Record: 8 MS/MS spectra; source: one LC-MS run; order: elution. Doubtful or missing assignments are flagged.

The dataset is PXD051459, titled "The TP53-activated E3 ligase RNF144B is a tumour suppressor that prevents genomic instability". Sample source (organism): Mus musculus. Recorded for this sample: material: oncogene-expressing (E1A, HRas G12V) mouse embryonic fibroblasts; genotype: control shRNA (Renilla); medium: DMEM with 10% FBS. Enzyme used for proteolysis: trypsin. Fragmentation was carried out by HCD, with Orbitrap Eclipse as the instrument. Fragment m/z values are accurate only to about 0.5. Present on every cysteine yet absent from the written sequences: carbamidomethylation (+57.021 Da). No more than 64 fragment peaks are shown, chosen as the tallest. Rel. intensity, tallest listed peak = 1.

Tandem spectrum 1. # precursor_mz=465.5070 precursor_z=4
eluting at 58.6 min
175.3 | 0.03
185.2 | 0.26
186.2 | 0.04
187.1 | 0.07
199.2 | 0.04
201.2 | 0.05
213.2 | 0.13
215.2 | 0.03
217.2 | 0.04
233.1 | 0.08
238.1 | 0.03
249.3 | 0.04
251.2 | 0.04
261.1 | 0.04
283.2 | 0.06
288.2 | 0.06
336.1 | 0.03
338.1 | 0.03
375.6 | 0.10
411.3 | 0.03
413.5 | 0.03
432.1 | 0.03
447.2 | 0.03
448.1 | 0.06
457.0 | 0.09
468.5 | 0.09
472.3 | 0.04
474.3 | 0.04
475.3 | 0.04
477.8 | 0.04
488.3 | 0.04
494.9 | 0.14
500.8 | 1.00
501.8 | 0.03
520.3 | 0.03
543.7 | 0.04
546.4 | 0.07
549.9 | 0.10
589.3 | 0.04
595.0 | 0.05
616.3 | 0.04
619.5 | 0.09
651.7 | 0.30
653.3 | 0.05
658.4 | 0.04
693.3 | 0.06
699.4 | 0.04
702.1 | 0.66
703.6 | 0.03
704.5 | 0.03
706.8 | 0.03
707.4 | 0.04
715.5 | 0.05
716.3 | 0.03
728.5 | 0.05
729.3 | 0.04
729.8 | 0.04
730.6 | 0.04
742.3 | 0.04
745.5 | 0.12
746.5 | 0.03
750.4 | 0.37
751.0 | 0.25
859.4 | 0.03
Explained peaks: y13^3 at 500.8; y12^2 at 702.1; y13^2 at 750.4; y11^2 at 651.7; a2 at 185.2; y13-H2O^3 or y13-NH3^3 at 494.9; b2 at 213.2; y14^3 at 549.9; y8^2 or y12^3 at 468.5; y4 at 546.4; y3 at 475.3
Ranking:
- VLFPTLRPGGFQAHYR, probability 0.99
Modifications: none | Molecular formula: C88H131N25O20 | Precursor error: -0.7 ppm | Matched intensity: 55% | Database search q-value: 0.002 | Protein's organism: Mus musculus

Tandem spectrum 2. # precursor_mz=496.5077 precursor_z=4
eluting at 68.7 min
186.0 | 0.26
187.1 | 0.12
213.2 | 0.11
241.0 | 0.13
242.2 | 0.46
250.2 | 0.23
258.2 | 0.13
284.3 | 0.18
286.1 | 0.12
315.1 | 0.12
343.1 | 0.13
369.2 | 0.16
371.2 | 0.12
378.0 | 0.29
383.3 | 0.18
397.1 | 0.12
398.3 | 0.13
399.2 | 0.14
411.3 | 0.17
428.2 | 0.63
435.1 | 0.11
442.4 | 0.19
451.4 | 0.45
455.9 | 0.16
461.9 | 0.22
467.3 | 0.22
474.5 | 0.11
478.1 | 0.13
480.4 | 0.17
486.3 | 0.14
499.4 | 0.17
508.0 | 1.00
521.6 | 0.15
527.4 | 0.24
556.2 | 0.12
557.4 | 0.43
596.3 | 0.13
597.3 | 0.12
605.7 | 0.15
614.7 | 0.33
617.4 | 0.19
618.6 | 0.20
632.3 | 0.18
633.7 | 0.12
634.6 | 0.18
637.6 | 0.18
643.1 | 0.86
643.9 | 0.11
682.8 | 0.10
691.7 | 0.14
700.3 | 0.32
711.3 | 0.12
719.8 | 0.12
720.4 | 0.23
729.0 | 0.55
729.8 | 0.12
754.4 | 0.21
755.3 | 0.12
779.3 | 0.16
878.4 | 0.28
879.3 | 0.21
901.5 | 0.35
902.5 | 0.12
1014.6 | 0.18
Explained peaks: y8^2 at 508.0; y11^2 at 643.1; b4 at 428.2; y13^2 at 729.0; b2 at 242.2; y7^2 at 451.4; y9^2 at 557.4; y7 at 901.5; y10^2 at 614.7; y12^2 at 700.3; b5 at 527.4; y6 at 754.4; y5 at 617.4; y2 at 284.3; y3 at 383.3; y8 at 1014.6; a3 at 343.1; b3 at 371.2; y7 13C at 902.5
Ranking:
- IQEGVGNGN(deam)VLFHSFVHK, probability 0.55
- IQEGVGN(deam)GNVLFHSFVHK, probability 0.40
Positional isomers that this scan does not fully resolve.
Protein's organism: Mus musculus

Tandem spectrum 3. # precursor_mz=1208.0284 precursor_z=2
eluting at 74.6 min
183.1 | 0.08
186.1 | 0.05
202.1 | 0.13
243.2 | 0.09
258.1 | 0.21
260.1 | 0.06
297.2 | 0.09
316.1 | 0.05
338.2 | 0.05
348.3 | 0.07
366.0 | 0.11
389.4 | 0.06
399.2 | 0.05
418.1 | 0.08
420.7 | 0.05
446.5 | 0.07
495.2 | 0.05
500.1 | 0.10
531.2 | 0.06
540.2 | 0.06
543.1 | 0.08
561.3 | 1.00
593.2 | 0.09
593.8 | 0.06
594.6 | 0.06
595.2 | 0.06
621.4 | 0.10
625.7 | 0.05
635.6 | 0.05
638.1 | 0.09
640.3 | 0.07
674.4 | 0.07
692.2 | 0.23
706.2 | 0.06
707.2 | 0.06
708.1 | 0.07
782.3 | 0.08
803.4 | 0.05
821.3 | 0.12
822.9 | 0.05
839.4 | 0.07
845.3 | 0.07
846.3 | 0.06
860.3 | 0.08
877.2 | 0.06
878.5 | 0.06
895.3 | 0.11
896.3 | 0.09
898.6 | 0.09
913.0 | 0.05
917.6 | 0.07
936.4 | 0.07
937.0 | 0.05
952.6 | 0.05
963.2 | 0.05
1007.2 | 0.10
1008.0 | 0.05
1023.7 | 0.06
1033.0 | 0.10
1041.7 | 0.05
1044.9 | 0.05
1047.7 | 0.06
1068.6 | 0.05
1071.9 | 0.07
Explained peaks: y5 at 561.3; y6 at 692.2; y2-H2O at 258.1; b2 at 202.1; y7 at 821.3; b9 at 895.3; y9 at 1007.2; b6 at 638.1; b8 at 782.3; y5-H2O at 543.1; b7-NH3 at 708.1; y8 at 936.4; b9-H2O at 877.2
Ranking:
- SNYSDASGLGLVDEADEMPSTEK, probability 0.99
Modifications: none | Molecular formula: C99H155N25O43S | Precursor error: -0.4 ppm | Matched intensity: 41% | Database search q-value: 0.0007 | Protein's organism: Mus musculus

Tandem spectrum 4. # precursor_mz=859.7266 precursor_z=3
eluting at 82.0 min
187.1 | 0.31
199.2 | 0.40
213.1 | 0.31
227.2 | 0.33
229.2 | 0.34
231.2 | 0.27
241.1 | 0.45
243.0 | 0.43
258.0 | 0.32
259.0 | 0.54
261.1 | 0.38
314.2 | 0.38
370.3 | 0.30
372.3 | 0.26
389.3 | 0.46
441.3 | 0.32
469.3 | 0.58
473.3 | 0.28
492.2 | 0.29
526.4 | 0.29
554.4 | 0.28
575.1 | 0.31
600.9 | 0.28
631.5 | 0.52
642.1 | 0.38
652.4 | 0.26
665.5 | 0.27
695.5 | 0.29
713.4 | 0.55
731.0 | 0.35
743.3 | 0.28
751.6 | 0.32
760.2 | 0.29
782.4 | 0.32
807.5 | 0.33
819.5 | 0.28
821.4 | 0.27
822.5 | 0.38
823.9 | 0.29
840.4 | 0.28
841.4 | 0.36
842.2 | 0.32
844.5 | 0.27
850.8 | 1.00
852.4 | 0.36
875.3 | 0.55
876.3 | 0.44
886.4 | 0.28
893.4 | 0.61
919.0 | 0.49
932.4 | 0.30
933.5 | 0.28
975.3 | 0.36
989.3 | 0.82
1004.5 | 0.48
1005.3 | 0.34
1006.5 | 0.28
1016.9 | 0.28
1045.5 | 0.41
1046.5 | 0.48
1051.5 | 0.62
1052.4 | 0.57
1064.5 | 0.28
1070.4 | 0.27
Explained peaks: y16^2 at 989.3; y7 at 875.3; b6 at 713.4; b2 at 259.0; y5 at 631.5; y8 at 1004.5; y17^2 at 1045.5; y8 13C at 1005.3; y15^2 at 932.4; y3-H2O at 370.3; b8^2 at 492.2; y6 at 760.2; b6-H2O at 695.5; y6-NH3 at 743.3; a2 at 231.2; b3 at 372.3
Ranking:
- EEIDLLNRDLDDMEDENEQLK via the M+1 peak, probability 0.99
Modifications: none | Molecular formula: C105H170N28O45S | Matched intensity: 27% | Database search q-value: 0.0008 | Protein's organism: Mus musculus

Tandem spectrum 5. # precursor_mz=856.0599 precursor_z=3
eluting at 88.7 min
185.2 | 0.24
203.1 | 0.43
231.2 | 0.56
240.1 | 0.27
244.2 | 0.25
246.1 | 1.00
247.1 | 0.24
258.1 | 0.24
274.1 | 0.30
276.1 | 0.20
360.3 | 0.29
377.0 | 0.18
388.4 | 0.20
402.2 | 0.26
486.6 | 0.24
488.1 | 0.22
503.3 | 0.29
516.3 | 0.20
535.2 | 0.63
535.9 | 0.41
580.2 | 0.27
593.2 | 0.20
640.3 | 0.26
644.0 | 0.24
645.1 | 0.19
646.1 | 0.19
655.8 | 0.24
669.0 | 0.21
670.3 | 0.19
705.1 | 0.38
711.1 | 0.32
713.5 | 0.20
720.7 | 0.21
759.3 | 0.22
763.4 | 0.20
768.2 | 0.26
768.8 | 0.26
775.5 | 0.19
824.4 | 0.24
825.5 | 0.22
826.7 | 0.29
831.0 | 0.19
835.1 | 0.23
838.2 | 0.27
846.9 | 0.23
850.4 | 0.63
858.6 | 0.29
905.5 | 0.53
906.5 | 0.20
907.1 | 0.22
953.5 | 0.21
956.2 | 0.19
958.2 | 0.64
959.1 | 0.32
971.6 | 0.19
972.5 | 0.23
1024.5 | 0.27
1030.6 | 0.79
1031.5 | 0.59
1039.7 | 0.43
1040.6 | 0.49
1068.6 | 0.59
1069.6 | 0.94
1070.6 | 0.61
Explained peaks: y16^2 at 958.2; b2 at 231.2; a2 at 203.1; y17^2 at 1039.7; b3 at 360.3; y4 at 503.3; y9 at 1024.5; y5 at 640.3; y7 at 824.4; y8 at 953.5; y3 at 388.4
Ranking:
- TEEQYSLCQELCAELAHDLQK via the M+1 peak, probability 0.99
Modifications: only the fixed ones | Molecular formula: C107H169N29O40S2 | Matched intensity: 18% | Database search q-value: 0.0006 | Protein's organism: Mus musculus

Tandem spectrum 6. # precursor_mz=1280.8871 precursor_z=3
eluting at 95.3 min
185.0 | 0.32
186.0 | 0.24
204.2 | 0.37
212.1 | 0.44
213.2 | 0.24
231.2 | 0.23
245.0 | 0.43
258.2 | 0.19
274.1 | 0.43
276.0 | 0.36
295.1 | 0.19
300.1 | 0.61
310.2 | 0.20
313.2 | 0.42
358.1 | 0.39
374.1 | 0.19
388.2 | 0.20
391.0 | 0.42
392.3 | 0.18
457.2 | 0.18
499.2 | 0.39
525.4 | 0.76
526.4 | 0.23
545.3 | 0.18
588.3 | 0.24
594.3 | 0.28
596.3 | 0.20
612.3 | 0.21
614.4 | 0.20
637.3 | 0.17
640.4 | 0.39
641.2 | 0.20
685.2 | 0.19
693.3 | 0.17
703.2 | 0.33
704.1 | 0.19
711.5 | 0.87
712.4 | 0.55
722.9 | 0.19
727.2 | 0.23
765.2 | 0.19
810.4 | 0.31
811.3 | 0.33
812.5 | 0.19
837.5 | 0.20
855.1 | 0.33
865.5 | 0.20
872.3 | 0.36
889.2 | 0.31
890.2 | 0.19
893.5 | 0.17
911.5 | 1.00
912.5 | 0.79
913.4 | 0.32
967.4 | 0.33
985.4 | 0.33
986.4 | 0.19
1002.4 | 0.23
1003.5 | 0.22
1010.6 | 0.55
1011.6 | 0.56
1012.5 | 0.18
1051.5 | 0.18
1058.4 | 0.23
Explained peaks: y8 at 911.5; y6 at 711.5; y4 at 525.4; y9 at 1010.6; b3 at 391.0; y5 at 640.4; b17^2 or b9-H2O at 985.4; y15^2 at 855.1; y7 at 810.4; y4 13C at 526.4; y3 at 388.2; y22^3 at 865.5; y2-NH3 or b2-H2O at 258.2; y8-H2O at 893.5
Ranking:
- DCDPN(deam)TGEIDEEGYEDEYVLEDLEVTVADHIQK, probability 0.75
- DCDPNTGEIDEEGYEDEYVLEDLEVTVADHIQK via the M+1 peak, probability 0.10
- anything else, probability 0.15

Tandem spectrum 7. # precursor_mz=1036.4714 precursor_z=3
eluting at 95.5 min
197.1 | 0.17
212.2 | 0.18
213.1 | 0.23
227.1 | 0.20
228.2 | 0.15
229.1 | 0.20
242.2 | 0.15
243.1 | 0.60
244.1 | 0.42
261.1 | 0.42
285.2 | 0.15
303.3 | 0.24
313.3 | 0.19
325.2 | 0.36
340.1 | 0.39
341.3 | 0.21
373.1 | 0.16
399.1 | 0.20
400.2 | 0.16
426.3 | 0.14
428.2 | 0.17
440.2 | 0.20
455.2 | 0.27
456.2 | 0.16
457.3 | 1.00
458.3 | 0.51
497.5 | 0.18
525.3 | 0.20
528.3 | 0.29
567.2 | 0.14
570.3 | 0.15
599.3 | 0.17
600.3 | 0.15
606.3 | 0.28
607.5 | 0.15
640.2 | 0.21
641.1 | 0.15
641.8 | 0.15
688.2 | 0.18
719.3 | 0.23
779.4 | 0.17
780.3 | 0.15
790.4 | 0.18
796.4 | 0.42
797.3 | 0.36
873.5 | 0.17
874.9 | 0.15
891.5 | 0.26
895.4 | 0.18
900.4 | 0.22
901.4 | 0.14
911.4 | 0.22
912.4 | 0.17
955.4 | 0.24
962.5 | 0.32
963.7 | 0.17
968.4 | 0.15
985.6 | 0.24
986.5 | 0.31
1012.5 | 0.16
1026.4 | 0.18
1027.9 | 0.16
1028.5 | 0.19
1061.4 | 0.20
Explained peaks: y4 at 457.3; y2-H2O at 243.1; y2 at 261.1; y7 at 796.4; y8 at 911.4; b6 at 525.3; y4-NH3 at 440.2; b4 at 313.3; y7-NH3 at 779.4; b10-NH3 at 968.4; b3 at 242.2; a4 at 285.2; b5 at 426.3
Ranking:
- ALGALVDNCAPGLCPDWEAWDPNQPVQN, probability 0.90
Modifications: only the fixed ones | Molecular formula: C135H199N37O44S2 | Precursor error: +0.3 ppm | Matched intensity: 27% | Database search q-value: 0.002 | Protein's organism: Mus musculus

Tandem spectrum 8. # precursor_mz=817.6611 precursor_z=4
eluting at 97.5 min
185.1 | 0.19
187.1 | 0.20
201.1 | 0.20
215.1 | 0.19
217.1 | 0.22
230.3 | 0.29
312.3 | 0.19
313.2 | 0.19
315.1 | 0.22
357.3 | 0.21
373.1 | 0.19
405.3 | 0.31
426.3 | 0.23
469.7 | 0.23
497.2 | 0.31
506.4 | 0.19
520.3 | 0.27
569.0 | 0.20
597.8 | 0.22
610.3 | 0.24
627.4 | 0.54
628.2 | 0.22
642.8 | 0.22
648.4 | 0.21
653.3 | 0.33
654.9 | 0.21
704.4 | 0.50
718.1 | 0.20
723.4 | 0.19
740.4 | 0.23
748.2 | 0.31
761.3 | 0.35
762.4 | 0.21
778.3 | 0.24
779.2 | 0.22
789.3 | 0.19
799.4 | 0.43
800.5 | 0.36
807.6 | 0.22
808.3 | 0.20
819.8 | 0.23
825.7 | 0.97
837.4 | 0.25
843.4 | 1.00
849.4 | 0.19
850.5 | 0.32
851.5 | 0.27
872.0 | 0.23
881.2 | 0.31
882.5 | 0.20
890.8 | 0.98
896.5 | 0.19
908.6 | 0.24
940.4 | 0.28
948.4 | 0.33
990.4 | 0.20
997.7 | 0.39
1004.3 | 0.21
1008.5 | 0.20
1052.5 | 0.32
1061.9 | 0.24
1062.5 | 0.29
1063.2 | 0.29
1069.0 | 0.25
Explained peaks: y15^2 at 890.8; y14^2 or y7 at 825.7; b6 at 627.4; y22^3 at 881.2; y18^2 at 1062.5; y16^2 at 940.4; b8 at 837.4; b6-NH3 at 610.3; b7 at 740.4; b6 13C at 628.2; y11^2 at 648.4; y7-NH3 at 808.3; y2 at 312.3; b2 at 185.1; b7-NH3 at 723.4
Ranking:
- ALQSNILPFCDEVMQLLLEN(deam)LGNENVHR, probability 0.40
- ALQSNILPFCDEVMQLLLENLGNENVHR via the M+1 peak, probability 0.20
- ALQSNILPFCDEVMQ(deam)LLLENLGNENVHR, probability 0.10
- anything else, probability 0.30